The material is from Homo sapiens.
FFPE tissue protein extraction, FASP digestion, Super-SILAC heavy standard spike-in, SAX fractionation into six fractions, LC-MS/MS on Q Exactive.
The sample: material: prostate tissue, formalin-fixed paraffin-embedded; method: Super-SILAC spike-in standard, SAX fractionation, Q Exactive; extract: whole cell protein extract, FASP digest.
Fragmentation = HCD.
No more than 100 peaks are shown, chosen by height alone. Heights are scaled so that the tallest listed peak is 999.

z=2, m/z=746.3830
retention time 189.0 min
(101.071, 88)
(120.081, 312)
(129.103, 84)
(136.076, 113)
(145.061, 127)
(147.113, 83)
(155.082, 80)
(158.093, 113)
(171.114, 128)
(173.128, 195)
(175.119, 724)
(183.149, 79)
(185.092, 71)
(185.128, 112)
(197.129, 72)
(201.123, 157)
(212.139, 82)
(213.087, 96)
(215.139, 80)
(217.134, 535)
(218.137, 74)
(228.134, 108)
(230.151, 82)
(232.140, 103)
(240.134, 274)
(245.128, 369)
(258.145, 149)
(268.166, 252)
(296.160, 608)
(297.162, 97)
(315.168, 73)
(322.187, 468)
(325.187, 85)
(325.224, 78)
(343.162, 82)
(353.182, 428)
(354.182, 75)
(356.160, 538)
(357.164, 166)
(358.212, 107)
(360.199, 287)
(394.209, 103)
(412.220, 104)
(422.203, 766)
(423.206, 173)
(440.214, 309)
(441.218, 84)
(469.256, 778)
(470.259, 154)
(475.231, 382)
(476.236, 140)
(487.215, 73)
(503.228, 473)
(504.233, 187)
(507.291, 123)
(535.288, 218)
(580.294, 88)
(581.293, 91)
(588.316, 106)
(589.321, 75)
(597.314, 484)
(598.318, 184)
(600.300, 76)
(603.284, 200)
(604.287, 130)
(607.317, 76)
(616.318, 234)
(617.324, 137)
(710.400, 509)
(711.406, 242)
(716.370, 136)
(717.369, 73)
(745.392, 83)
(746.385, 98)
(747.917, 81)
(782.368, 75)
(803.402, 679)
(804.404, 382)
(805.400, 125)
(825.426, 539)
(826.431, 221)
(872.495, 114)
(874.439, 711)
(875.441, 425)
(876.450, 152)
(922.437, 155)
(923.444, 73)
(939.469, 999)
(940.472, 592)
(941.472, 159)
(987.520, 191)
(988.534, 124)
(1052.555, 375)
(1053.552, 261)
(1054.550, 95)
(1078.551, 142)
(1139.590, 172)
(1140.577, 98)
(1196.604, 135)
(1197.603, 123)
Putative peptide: [-17.0265]-QALGSLNDLQFFR
Est. probability: 99%
Calculated mass: 1490.7518 Da
Precursor mass error: -0.2 ppm
Taxon: Homo sapiens
Observed mass: 1490.751 Da
Order not fixed by the main ion series: Q1-L3
Peaks accounted for: imm Q 101.071, imm F 120.081, GS internal 145.061, a2 155.082, y1-NH3 158.093, LG internal 171.114, SL-CO internal 173.128, y1 175.119, AL internal 185.128, SL internal 201.123, LN internal 228.134, LGS-H2O internal 240.134, LGS internal 258.145, a3 268.166, b3 296.160, b3 isotope 297.162, SLN internal 315.168, y2 322.187, a4 325.187, LND internal 343.162, b4 353.182, b4 isotope 354.182, a5 412.220, b5-H2O 422.203, QFF internal 423.206, b5 440.214, b5 isotope 441.218, y3 469.256, y3 isotope 470.259, b6-H2O 535.288, y4 597.314, y4 isotope 598.318, y5 710.400, y5 isotope 711.406, precursor++ 746.385, b8 782.368, y6 825.426, y6 isotope 826.431, y7-NH3 922.437, y7-NH3 isotope 923.444, y7 939.469, y7 isotope 940.472, y7 2nd isotope 941.472, y8 1052.555, y8 isotope 1053.552, y8 2nd isotope 1054.550, y9 1139.590, y10 1196.604, y10 isotope 1197.603